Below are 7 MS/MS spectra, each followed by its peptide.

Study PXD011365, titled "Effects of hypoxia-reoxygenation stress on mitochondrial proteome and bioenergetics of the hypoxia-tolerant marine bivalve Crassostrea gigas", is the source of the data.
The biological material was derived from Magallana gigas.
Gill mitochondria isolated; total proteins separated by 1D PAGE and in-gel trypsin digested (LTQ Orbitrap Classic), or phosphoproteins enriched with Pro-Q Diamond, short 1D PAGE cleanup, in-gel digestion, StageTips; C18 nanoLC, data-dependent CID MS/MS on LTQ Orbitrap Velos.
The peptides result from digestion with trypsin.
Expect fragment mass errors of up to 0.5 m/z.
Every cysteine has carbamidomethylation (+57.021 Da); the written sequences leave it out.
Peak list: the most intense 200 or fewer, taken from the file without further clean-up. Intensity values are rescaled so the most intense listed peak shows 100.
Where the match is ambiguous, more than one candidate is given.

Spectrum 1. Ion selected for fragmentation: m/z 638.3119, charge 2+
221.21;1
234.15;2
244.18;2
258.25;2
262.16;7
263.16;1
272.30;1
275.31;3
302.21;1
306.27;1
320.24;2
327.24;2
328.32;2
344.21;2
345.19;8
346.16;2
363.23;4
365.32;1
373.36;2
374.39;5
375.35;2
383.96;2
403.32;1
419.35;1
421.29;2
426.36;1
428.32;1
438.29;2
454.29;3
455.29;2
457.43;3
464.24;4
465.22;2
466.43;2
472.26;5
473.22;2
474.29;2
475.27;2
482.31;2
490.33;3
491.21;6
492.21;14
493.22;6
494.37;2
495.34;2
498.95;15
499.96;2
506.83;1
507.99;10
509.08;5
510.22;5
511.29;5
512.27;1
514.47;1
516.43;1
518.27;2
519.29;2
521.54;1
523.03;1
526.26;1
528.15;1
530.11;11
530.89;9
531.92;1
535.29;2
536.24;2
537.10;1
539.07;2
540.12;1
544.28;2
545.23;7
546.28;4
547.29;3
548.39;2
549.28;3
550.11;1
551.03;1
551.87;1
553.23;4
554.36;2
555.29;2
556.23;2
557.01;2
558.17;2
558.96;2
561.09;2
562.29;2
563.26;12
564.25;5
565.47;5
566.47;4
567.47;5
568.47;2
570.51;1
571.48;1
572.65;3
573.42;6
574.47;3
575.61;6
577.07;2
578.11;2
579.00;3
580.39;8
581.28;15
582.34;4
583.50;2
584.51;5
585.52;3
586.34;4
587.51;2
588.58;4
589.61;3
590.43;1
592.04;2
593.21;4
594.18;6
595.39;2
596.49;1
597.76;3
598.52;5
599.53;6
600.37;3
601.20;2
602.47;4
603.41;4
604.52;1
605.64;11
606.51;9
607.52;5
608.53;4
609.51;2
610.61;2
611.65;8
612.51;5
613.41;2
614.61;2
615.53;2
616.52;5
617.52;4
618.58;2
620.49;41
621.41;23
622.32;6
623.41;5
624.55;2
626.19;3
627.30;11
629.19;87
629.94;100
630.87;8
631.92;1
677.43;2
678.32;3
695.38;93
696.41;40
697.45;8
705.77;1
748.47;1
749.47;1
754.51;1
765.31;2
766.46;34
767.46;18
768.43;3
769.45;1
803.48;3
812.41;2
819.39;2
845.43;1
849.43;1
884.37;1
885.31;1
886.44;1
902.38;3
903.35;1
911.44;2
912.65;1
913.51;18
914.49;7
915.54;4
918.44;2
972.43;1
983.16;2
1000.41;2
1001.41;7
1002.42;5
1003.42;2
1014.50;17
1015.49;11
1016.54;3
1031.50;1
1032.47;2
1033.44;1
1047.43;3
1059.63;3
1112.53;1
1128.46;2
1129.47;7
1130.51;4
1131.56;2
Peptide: CTTFAPSHVQK 99%
Annotation:
b2-H2O	244.18
b2	262.16
b3-H2O	345.19
b3	363.23
a4	482.31
b4-H2O	492.21
b4-H2O iso1	493.22
y9-H2O²⁺	498.95
y9²⁺	507.99
b5-H2O	563.26
b5-H2O iso1	564.25
b5	581.28
b5 iso1	582.34
precursor-H2O²⁺	629.19
y6-H2O	677.43
b6	678.32
y6	695.38
y6 iso1	696.41
y7	766.46
y7 iso1	767.46
b8	902.38
b8 iso1	903.35
y8	913.51
y8 iso1	914.49
b9	1001.41
b9 iso1	1002.42
y9	1014.50
y9 iso1	1015.49
b10	1129.47
b10 iso1	1130.51

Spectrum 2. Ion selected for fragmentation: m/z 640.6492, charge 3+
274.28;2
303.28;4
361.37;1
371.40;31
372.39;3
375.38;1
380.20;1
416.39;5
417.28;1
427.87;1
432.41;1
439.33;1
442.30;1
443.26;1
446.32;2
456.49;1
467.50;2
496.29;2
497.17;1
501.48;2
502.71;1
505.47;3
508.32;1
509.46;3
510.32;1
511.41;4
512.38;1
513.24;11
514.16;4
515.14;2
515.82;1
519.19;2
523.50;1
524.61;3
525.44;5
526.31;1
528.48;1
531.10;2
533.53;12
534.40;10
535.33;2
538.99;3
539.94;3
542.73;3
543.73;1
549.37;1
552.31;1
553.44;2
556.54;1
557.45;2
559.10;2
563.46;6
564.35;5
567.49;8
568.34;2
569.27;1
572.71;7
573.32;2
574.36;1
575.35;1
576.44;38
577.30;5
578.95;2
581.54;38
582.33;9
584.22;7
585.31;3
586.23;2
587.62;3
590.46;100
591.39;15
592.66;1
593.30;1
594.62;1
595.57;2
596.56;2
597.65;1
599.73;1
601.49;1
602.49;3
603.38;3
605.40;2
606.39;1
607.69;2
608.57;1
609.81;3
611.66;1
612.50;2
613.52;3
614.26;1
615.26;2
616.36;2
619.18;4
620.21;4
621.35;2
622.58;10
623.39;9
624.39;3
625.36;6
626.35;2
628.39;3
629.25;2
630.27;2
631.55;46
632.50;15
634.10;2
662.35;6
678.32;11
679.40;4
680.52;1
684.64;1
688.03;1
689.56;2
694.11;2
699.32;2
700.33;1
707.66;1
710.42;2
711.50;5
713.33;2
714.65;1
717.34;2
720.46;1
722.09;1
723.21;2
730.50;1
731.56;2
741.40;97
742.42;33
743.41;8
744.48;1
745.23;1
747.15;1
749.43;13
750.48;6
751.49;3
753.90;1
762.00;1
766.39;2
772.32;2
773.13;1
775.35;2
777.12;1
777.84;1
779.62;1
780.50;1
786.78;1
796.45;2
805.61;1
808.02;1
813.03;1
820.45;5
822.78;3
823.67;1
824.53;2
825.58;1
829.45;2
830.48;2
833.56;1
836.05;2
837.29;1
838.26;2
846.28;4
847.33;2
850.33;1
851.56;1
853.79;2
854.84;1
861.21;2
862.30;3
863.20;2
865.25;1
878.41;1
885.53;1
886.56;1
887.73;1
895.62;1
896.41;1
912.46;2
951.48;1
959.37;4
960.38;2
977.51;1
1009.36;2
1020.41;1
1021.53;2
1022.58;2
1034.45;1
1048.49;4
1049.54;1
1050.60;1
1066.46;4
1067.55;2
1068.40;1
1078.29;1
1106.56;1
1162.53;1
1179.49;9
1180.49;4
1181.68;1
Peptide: ELGHESLDQGIPPEEAAK 99%
Annotation:
y7²⁺	371.40
b10²⁺	533.53
b11-H2O²⁺	581.54
b11²⁺	590.46
y13²⁺ or b13-H2O²⁺	678.32
y7	741.40
b10	1066.46
b10 iso1	1067.55
b11	1179.49
b11 iso1	1180.49

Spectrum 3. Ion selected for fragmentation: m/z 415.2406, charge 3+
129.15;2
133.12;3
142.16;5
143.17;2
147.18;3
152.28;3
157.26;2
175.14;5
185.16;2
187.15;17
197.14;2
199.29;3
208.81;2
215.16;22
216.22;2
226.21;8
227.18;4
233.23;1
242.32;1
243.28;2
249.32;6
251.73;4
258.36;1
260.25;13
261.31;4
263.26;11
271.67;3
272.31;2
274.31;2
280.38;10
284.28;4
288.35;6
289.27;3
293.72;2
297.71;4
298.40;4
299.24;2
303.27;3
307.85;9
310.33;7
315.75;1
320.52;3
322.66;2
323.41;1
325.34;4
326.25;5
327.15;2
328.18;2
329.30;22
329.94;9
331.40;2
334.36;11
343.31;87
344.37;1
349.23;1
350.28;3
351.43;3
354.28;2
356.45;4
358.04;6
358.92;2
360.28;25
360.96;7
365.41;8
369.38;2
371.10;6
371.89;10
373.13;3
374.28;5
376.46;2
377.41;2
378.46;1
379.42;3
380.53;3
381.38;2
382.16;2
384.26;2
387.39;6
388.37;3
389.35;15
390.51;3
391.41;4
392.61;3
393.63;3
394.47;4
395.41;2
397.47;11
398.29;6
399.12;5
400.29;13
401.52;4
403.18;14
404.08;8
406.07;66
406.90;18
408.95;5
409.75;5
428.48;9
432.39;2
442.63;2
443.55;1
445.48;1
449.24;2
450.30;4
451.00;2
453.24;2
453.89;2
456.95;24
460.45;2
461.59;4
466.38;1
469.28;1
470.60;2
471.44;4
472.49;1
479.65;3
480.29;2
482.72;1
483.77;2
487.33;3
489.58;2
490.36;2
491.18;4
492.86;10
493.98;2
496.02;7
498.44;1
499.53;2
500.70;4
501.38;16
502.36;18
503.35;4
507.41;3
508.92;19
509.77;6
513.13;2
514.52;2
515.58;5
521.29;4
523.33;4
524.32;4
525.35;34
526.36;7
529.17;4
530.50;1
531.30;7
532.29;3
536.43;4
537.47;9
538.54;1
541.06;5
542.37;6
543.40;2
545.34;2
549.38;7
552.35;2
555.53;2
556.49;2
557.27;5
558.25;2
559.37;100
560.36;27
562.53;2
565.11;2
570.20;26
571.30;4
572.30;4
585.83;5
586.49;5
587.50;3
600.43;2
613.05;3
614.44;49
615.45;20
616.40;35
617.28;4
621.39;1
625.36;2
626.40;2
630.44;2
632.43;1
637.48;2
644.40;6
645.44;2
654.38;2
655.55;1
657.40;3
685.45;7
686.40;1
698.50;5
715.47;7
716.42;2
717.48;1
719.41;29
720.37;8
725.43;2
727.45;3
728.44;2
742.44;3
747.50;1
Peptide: KPSVLCGIELK 99%
Annotation:
y1	147.18
b2	226.21
y2	260.25
b5²⁺	263.26
y5²⁺	280.38
b6-H2O²⁺	334.36
b6²⁺	343.31
y6²⁺	360.28
b7²⁺	371.89
y3	389.35
y3 iso1	390.51
b8²⁺	428.48
b9²⁺	492.86
y4	502.36
y4 iso1	503.35
b5	525.35
b5 iso1	526.36
y5	559.37
y5 iso1	560.36
b6	685.45
b6 iso1	686.40
y6	719.41
y6 iso1	720.37
b7	742.44

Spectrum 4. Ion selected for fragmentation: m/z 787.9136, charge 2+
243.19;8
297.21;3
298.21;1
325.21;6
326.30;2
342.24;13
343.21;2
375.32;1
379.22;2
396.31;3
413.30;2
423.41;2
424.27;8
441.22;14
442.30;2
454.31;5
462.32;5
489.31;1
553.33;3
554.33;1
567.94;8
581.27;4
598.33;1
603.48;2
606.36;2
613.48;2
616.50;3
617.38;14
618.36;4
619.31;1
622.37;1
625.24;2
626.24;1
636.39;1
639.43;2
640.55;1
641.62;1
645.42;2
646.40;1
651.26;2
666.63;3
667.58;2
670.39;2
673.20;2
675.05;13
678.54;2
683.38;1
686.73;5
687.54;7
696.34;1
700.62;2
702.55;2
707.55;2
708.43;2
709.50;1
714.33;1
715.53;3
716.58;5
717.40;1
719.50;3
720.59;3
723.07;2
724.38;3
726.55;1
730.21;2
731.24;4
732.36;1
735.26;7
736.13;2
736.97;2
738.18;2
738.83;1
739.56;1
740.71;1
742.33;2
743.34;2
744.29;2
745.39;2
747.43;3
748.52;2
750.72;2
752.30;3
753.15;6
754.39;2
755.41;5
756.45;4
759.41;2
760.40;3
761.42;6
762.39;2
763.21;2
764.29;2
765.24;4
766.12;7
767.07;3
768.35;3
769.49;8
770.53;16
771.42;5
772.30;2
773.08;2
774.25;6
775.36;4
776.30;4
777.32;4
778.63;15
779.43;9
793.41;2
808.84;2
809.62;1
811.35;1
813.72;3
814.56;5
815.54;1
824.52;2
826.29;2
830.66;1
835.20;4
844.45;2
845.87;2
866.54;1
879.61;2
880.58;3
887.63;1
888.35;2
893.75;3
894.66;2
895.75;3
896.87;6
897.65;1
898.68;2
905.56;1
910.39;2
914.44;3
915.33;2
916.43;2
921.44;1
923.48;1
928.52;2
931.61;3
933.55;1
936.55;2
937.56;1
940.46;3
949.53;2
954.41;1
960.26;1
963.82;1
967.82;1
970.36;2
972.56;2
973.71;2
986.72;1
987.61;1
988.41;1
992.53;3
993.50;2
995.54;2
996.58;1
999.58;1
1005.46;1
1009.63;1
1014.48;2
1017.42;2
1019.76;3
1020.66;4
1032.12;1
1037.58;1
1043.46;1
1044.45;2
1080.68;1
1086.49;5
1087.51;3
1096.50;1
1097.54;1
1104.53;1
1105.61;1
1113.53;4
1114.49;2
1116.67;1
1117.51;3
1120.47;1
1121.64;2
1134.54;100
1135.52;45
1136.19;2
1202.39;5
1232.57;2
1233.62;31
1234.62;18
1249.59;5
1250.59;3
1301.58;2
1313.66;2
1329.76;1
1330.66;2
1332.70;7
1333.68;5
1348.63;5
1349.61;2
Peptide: IIVYNQQYVSYGK 90%
Annotation:
y4	454.31
y5	553.33
y5 iso1	554.33
y11²⁺	675.05
precursor-H2O²⁺	778.63
y7	844.45
y8	972.56
y9	1086.49
y9 iso1	1087.51
b9	1121.64
y10	1249.59
y10 iso1	1250.59
y11	1348.63
y11 iso1	1349.61

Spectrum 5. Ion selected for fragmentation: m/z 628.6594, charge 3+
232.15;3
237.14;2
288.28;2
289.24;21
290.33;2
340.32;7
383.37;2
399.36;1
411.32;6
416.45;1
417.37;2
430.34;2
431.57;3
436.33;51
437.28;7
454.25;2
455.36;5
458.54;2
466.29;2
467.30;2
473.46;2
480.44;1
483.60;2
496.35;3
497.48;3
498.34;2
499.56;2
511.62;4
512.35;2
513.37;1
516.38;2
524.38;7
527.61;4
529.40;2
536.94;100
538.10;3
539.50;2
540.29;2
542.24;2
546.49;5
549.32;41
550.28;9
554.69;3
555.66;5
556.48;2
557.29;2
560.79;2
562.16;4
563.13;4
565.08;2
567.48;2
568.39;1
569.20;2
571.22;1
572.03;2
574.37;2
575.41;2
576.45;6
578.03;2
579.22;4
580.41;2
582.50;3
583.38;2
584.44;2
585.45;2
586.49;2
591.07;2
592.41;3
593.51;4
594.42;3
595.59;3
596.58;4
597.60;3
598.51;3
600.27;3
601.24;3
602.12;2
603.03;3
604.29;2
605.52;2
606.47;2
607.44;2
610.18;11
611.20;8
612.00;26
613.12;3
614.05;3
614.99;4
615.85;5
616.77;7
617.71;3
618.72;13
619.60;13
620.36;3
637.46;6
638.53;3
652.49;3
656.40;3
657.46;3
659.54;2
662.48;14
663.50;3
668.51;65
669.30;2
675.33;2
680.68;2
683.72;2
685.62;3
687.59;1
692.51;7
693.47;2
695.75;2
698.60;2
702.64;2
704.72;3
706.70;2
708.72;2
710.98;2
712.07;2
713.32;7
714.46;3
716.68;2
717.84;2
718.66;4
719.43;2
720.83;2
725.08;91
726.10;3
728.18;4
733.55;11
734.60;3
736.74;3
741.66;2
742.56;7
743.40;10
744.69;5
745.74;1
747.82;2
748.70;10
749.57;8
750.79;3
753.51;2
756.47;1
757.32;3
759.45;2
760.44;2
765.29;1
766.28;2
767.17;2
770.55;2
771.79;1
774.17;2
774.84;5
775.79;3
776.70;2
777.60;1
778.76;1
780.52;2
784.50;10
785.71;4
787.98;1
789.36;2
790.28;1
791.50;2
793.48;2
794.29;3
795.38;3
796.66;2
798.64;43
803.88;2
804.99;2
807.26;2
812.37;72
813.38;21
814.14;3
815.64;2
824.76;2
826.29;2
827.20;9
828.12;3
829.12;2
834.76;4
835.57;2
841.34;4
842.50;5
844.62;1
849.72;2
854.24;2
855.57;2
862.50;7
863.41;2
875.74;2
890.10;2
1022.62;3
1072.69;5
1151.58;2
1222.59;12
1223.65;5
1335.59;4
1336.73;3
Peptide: WQDPEGVPIEAIIFGGR 99%
Annotation:
y2	232.15
y3	289.24
y4	436.33
y4 iso1	437.28
y10²⁺	536.94
y5	549.32
y5 iso1	550.28
b11²⁺	612.00
b5	656.40
y6	662.48
y6 iso1	663.50
b12²⁺	668.51
b6	713.32
b6 iso1	714.46
b13²⁺	725.08
y7	733.55
y7 iso1	734.60
a7	784.50
b7-NH3	795.38
b14²⁺	798.64
b7	812.37
b7 iso1	813.38
b15²⁺	827.20
y8	862.50
y8 iso1	863.41
b9	1022.62
y10	1072.69
b10	1151.58
b11	1222.59
b11 iso1	1223.65

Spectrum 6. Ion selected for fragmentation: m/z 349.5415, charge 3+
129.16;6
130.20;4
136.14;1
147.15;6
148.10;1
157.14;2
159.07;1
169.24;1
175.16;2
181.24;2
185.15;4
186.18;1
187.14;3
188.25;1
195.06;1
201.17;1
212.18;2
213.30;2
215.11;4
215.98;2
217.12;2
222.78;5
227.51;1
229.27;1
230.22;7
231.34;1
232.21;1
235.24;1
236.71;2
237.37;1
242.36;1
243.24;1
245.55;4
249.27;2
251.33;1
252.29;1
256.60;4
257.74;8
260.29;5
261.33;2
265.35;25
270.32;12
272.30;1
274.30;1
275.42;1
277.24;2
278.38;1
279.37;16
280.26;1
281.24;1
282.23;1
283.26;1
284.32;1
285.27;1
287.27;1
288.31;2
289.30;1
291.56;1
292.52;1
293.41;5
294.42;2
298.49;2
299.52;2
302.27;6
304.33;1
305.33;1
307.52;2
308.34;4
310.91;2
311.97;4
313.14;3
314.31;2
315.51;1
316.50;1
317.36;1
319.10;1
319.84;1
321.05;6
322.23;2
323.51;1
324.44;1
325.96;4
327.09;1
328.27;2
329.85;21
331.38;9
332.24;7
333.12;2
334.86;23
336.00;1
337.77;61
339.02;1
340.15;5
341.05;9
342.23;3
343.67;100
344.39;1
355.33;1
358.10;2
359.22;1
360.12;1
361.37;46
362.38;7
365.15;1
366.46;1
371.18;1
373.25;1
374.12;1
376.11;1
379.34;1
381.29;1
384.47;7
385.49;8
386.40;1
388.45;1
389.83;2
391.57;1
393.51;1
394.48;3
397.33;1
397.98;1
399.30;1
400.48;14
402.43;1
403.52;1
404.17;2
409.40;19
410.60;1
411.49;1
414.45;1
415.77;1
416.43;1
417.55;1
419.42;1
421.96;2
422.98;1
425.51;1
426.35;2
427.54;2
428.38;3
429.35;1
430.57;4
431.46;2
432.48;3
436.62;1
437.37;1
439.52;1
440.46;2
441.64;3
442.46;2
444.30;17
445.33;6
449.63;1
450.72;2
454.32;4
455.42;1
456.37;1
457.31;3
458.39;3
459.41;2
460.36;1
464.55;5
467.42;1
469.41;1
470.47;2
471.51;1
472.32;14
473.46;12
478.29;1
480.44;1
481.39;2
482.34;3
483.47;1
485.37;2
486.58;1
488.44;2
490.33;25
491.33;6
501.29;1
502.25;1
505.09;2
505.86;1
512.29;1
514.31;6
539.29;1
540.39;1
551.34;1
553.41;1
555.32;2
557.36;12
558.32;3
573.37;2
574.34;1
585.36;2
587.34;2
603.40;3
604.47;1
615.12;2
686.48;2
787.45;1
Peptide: TKVDLETLK 99%
Annotation:
y1-H2O	129.16
y1	147.15
b2-H2O	212.18
b2	230.22
y2	260.29
b5-H2O²⁺	270.32
b5²⁺	279.37
y5²⁺	302.27
b6-H2O²⁺	334.86
y3	361.37
y3 iso1	362.38
b7-H2O²⁺	385.49
y7-H2O²⁺	400.48
y7²⁺	409.40
b4	444.30
b4 iso1	445.33
y4-H2O	472.32
y4	490.33
y4 iso1	491.33
b5	557.36
b5 iso1	558.32
y5	603.40
y5 iso1	604.47

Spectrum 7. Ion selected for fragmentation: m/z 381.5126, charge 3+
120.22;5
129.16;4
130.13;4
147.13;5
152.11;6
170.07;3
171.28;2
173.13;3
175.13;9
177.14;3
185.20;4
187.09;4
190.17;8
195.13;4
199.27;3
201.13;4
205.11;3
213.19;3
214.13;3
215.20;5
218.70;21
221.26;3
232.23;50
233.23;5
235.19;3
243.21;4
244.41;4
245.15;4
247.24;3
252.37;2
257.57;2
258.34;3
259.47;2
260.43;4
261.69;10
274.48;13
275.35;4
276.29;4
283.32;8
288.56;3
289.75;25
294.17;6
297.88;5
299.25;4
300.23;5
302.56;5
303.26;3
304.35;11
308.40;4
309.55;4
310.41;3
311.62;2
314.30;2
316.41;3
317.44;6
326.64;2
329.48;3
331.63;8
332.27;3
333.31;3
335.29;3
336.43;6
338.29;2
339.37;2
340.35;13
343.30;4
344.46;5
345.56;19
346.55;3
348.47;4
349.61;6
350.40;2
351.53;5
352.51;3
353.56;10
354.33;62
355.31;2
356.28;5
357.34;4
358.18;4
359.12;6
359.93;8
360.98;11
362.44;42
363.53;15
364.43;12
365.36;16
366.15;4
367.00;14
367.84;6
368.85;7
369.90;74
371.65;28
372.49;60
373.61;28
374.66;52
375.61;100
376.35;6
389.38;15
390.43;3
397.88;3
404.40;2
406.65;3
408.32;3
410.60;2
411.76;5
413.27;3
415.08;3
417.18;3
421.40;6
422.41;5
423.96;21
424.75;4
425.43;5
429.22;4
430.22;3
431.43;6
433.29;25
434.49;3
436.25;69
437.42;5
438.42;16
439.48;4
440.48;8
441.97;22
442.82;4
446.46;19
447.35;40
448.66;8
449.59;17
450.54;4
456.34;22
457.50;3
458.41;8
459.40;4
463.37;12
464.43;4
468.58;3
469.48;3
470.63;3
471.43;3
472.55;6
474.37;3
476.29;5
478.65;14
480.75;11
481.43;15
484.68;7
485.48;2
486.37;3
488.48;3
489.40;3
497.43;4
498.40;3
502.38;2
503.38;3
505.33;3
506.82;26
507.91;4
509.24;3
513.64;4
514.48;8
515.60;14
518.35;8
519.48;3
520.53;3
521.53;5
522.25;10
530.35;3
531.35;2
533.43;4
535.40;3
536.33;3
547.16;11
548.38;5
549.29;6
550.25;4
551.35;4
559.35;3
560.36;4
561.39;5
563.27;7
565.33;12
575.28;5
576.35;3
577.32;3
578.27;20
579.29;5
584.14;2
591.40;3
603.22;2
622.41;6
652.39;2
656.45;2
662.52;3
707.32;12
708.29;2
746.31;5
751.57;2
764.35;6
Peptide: KGNYDEGFGR 99%
Source protein: LIM domain and actin-binding protein 1 (CGI_10012729, K1QT91)
Residues: 1354-1363
Annotation:
y1	175.13
y3²⁺	190.17
y4²⁺	218.70
y2	232.23
y5²⁺	283.32
b5²⁺	289.75
b6²⁺	354.33
precursor-H2O³⁺	375.61
y4	436.25
y4 iso1	437.42
b8-H2O²⁺	447.35
b8²⁺	456.34
b4	463.37
b4 iso1	464.43
y5	565.33
b5	578.27
b5 iso1	579.29
b6	707.32
b6 iso1	708.29